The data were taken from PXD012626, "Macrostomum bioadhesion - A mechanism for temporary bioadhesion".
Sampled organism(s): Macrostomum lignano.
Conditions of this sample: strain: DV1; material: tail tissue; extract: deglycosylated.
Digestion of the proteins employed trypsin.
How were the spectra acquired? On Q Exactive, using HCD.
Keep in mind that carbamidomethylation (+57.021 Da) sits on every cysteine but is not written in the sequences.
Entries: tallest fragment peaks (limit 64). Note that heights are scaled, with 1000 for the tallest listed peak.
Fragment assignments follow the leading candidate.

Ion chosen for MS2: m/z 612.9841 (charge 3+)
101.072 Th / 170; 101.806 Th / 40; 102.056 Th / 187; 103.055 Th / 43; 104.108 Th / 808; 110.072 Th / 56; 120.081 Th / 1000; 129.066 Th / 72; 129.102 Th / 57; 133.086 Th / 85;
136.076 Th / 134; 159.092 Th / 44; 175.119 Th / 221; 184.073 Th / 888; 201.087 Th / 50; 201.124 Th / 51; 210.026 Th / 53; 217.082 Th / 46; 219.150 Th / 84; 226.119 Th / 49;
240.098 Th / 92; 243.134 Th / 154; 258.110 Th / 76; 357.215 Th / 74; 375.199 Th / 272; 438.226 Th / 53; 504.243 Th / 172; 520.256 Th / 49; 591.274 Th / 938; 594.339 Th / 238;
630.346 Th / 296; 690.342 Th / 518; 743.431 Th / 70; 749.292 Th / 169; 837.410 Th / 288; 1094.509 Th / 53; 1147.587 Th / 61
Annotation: 175.119 y1; 375.199 y3; 504.243 y4; 591.274 y5; 690.342 y6; 837.410 y7; 1094.509 y9; 357.215 b3; 630.346 b6; 743.431 b7; 226.119 b2-H2O; 201.087 internal EA; 201.124 internal LS; 217.082 internal SE; 240.098 internal EQ-H2O; 243.134 internal LE; 258.110 internal EQ; 101.072 immonium Q; 102.056 immonium E; 120.081 immonium F
Rank 1: DKLSSVLEQFVSEAER (0.99)
Mods: none
Share of listed intensity explained: 62%
Bond coverage: 9 of 15
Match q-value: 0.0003
Residues whose order the peaks leave open: D1-L3, S4-V6, E8-Q9, A14-E15